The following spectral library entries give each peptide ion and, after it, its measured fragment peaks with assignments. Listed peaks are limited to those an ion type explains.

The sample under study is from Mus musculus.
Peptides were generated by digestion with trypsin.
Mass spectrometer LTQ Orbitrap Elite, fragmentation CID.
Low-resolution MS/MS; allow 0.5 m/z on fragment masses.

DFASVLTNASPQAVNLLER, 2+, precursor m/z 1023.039
- 417.27 | 9.7 = y3
- 644.50 | 24.8 = y5
- 743.62 | 5.5 = y6
- 814.57 | 5.4 = y7
- 901.66 | 4.5 = b9-H2O
- 919.49 | 26.6 = b9
- 988.56 | 24.2 = b10-H2O
- 989.53 | 12.8 = b10-H2O M+1
- 1006.78 | 15.4 = b10
- 1007.76 | 12.1 = b10 M+1
- 1039.65 | 100.0 = y9
- 1040.83 | 45.6 = y9 M+1
- 1126.70 | 39.0 = y10
- 1127.78 | 23.7 = y10 M+1
- 1179.77 | 9.5 = y11-H2O
- 1197.84 | 20.7 = y11
- 1312.05 | 7.4 = y12
- 1384.86 | 7.1 = b14-NH3
- 1401.96 | 11.7 = b14
- 1403.02 | 5.6 = b14 M+1
- 1526.15 | 7.5 = y14
- 1629.24 | 9.5 = b16
- 1630.04 | 4.0 = b16 M+1
Probability: 99%